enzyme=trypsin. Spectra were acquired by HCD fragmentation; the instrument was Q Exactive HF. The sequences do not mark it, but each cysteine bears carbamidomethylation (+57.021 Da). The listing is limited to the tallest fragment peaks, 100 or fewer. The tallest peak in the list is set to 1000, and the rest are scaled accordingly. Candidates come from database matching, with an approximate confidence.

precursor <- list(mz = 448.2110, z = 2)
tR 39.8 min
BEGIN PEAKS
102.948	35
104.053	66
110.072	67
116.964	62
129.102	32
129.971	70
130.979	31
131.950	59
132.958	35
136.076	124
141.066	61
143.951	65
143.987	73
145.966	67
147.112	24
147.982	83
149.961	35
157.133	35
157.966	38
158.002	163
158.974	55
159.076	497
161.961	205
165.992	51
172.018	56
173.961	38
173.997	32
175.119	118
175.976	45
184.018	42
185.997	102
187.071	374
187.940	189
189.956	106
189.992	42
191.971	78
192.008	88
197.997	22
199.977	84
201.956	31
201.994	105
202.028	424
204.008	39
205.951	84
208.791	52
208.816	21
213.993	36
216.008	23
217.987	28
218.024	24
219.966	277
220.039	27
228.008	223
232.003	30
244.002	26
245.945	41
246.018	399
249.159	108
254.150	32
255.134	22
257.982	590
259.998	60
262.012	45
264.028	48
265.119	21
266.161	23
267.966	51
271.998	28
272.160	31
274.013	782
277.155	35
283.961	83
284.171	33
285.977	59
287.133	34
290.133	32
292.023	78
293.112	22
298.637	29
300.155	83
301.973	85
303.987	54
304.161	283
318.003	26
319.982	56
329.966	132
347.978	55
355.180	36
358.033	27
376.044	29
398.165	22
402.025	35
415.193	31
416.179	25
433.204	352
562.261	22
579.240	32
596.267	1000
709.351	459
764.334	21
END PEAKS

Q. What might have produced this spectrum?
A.
1) DALYEER (0.98)

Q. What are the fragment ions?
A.
596.267 → y4
159.076 → a2
709.351 → y5
187.071 → b2
433.204 → y3
304.161 → y2
136.076 → immonium Y
175.119 → y1
300.155 → b3
355.180 → y5^2
287.133 → y2-17
579.240 → y4-17
415.193 → y3-18
272.160 → a3
298.637 → y4^2
416.179 → y3-17

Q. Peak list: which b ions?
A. b2 and b3.

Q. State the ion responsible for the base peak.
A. For m/z 596.267, the assignment is y4: the last 4 residues (YEER), charge 1+.